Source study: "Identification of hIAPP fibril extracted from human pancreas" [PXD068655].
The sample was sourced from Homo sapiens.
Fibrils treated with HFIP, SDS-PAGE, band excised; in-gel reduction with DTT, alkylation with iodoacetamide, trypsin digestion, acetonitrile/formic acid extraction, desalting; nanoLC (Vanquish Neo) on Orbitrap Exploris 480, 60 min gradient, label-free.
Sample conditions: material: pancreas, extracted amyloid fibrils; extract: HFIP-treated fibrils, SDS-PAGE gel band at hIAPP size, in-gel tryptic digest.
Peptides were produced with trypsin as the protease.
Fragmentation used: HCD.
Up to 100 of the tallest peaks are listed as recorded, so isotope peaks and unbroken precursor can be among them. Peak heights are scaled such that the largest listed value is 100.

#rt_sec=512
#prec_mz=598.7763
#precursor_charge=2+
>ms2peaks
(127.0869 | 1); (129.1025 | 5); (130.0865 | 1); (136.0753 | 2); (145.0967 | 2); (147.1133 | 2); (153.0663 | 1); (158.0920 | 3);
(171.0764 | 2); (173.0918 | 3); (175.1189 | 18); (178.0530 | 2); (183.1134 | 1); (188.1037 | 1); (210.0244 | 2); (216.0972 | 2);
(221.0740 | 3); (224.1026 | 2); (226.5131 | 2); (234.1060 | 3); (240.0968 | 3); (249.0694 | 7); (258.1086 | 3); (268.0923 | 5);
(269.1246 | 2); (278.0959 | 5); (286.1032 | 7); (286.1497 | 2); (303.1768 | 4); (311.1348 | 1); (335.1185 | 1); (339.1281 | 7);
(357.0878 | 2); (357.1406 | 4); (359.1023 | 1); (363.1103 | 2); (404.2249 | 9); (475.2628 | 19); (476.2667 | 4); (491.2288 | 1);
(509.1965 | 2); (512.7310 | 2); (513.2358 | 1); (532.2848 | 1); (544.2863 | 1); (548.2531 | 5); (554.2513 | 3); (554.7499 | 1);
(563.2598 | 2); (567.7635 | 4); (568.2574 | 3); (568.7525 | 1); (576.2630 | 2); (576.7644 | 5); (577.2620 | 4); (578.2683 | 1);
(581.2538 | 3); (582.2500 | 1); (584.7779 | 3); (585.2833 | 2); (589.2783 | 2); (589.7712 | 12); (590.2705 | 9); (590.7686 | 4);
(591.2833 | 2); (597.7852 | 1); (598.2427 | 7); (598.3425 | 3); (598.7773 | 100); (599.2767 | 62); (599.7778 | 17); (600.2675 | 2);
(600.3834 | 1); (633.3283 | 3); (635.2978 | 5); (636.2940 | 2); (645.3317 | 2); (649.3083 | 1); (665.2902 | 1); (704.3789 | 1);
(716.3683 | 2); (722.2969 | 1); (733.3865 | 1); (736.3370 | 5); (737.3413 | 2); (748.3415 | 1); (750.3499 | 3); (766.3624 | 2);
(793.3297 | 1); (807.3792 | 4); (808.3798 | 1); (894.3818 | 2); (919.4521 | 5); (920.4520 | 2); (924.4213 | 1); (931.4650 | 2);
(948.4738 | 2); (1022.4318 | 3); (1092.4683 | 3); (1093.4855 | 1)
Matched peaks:
y1 +R 175.1189
y2 +Q 303.1768
y3 +T 404.2249
y4 +A 475.2628
y7 +ATC 750.3499
b7 722.2969
b8 +A 793.3297
b9 +T 894.3818
b10 +Q 1022.4318
y1-NH3 158.0920
y2-NH3 286.1497
precursor-H2O^2+ 589.7712
precursor^2+ 598.7773
y4 13C 476.2667
precursor-H2O^2+ 13C 590.2705
precursor-H2O^2+ 13C2 590.7686
precursor^2+ 13C 599.2767
precursor^2+ 13C2 599.7778
Potential peptides:
- KCNTATCATQR - 0.98
Chemical formula: C45H81N17O17S2
Calculated monoisotopic mass: 1195.5438 Da
Matched intensity: 57%
Bonds covered: 5 of 10
Species: Homo sapiens
Neutral mass: 1195.538 Da
Order not shown by the fragments: K1-T4, A5-C7